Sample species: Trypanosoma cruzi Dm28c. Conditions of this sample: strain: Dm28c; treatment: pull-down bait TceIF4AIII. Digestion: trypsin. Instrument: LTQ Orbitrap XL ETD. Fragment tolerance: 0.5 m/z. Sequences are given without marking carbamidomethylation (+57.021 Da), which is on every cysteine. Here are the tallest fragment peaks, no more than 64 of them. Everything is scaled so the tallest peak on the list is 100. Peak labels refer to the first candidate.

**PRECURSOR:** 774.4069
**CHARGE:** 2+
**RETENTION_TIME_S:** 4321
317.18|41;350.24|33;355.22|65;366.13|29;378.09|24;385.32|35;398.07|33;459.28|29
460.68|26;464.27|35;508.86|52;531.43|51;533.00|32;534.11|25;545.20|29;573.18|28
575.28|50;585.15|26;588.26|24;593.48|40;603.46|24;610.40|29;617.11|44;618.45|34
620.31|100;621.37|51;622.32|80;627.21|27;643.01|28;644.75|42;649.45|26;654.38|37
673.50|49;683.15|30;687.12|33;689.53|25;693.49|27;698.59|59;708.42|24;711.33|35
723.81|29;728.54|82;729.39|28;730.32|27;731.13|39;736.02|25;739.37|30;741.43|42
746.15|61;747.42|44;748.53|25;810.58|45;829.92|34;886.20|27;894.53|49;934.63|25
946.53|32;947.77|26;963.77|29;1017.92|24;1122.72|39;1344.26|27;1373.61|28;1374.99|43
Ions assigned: -
Shortlist: no peptide assigned
Observed mass: 1546.799 Da